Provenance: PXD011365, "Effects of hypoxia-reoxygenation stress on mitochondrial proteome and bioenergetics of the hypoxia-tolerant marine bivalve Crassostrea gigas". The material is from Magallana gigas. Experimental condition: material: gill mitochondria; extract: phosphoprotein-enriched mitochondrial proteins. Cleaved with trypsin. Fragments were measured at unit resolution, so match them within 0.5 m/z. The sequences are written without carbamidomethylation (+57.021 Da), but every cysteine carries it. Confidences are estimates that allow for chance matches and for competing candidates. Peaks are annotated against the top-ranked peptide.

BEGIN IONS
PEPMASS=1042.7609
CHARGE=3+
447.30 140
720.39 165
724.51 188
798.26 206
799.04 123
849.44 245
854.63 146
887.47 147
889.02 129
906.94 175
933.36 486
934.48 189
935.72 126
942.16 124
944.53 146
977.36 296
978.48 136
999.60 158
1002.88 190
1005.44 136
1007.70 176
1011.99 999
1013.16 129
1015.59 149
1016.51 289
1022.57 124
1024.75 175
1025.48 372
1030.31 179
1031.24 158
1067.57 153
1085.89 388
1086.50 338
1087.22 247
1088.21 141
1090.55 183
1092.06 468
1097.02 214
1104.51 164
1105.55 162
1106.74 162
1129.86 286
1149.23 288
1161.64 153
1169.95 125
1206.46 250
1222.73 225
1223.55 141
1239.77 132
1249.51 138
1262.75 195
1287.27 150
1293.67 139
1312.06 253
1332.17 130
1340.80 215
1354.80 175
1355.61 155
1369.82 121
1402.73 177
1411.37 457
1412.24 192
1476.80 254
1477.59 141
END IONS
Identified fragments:
* 447.30 = y4
* 720.39 = y6
* 849.44 = y7
* 977.36 = y8
* 1090.55 = y9
* 1262.75 = y11
* 798.26 = y14^2+
* 1011.99 = y18^2+
* 1092.06 = y19^2+
* 1149.23 = y20^2+
* 1222.73 = y21^2+
* 1287.27 = y22^2+
* 944.53 = b7
* 1104.51 = b8
* 1402.73 = b11
* 1340.80 = b22^2+
* 1476.80 = b25^2+
* 1086.50 = b8-H2O
* 978.48 = y8 iso1
Sequences that fit:
1. EYNFEFNCPNSEFDAGDLQECISNAR - 99%
Modified residues: only the fixed ones | Monoisotopic mass: 3125.2767 Da | Cleavages seen: 14 of 25 | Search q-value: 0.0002 | Neutral mass: 3125.261 Da | Order not shown by the fragments: E1-F4, P9-S11, F13-A15, G16-D17, C21-I22, S23-A25